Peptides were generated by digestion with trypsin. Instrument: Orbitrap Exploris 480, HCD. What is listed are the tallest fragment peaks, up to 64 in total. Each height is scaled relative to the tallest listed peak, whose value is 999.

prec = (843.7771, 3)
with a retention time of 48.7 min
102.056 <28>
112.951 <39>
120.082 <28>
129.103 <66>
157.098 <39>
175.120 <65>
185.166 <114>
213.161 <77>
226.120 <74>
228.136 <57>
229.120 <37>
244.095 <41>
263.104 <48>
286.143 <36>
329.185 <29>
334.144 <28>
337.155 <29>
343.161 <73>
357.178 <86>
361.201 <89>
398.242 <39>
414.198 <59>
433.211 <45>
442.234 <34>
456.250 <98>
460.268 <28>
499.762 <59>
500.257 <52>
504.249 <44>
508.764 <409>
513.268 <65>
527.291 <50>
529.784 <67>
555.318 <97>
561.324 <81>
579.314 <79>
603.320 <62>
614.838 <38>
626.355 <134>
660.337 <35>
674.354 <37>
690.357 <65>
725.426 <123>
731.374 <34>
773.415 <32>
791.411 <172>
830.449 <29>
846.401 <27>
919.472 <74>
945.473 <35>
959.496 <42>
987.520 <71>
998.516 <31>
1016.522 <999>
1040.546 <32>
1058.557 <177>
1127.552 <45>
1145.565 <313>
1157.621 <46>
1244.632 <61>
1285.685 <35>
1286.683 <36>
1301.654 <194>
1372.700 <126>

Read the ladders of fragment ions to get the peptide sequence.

A neutral mass of 2528.309 Da follows from the precursor at m/z 843.7771 with charge 3+.

y ions read from the C-terminal end; the starting point is water plus a proton (19.018):
y1 175.120: +156.102 = R
y2 361.201: +186.081 = W
y3 460.268: +99.067 = V
y4 561.324: +101.056 = T
y5 690.357: +129.033 = E
y6 791.411: +101.054 = T
y7 919.472: +128.061 = Q
y8 1016.522: +97.050 = P
y9 1145.565: +129.043 = E
y10 1244.632: +99.067 = V
y11 1301.654: +57.022 = G
y12 1372.700: +71.046 = A
The last y ion falls 1156.62 short of MH+, which corresponds to unidentified residues

b series, read from the N-terminus, beginning at a proton (1.007):
b2 213.161: +212.154 = maybe L/I + V; order not shown
b(n) 456.250: +243.089 = maybe D + Q, or E + N, or G + W; order not shown
b(n) 555.318: +99.068 = V
b(n) 626.355: +71.037 = A
b(n) 725.426: +99.071 = V
b(n) 987.520: +262.094 = maybe D + F, or M + M; order not shown
b(n) 1058.557: +71.037 = A
b(n) 1157.621: +99.064 = V
b(n) 1285.685: +128.064 = maybe Q, or A + G; order not shown

These singly charged ions give only part of the sequence: [gap 212.154][gap 243.089]VAV[gap 262.094]AVAGVEPQTETVWR.

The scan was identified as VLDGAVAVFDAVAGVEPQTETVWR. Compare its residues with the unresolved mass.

212.154 Da is VL, whose residues add up to 212.152.
243.089 Da is DGA, whose residues add up to 243.086.
262.094 Da is FD, whose residues add up to 262.095.
The peptide's calculated mass is 2528.291 Da.

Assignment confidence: high, 99%
Peak annotations:
y1 175.120
y2 361.201
y3 460.268
y4 561.324
y5 690.357
y6 791.411
y7 919.472
y8 1016.522
y8^2 508.764
y9 1145.565
y10 1244.632
y11 1301.654
y12 1372.700
b2 213.161
b5 456.250
b6 555.318
b7 626.355
b8 725.426
b10 987.520
b11 1058.557
b12 1157.621
b14 1285.685
y8-18 998.516
y8-18^2 499.762
y8-17^2 500.257
y9-18 1127.552
b11-18 1040.546
a2 185.166
internal GV-28 129.103
internal GV 157.098
internal PQ 226.120
internal GAV 228.136
internal LD 229.120
internal DGA 244.095
internal FD 263.104
internal LDG 286.143
internal FDA 334.144
internal DGAV 343.161
internal LDGA 357.178
internal AVFD 433.211
immonium E 102.056
immonium F 120.082
b14+i 1286.683